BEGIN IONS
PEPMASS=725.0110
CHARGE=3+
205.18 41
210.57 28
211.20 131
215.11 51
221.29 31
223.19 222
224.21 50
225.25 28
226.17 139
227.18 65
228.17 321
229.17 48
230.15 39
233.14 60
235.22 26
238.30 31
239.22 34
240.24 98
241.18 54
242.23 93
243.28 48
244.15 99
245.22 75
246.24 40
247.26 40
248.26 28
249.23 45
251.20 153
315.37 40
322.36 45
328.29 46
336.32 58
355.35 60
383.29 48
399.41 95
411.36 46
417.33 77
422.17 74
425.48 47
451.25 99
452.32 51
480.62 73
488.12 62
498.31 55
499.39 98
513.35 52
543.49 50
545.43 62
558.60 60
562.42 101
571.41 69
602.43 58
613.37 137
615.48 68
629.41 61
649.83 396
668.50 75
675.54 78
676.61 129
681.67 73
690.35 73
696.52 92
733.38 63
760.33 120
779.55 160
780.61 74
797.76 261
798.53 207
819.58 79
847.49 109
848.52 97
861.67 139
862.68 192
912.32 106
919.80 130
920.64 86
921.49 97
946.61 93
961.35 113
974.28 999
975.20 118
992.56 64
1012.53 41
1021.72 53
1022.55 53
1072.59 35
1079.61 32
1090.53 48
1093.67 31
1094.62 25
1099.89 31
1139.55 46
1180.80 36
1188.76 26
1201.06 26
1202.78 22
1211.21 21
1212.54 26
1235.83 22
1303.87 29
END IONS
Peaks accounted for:
* 562.42 = y4+
* 676.61 = y10++
* 733.38 = y11++ +N
* 919.80 = y14++ +DKE
* 613.37 = y14+++
* 1021.72 = y16++ +GF
* 451.25 = b4+
* 226.17 = b4++
* 921.49 = b8+
* 861.67 = b14-H2O++ or y13++
Assignment: MGFDKENVYEELRQC(+57.02)VR (0.90)
PTMs: carbamidomethylation on C15 | Formula: C92H145N27O30S2 | Monoisotopic mass: 2172.0092 Da | Error: +0.9 ppm | Intensity explained: 12% | Cleavages seen: 7 of 16 | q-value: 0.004 | Protein's organism: Gallus gallus | Neutral mass: 2172.011 Da

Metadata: The sample was prepared from Gallus gallus. Digestion: trypsin. Run on LTQ Orbitrap Velos. Low-resolution MS/MS; allow 0.5 m/z on fragment masses.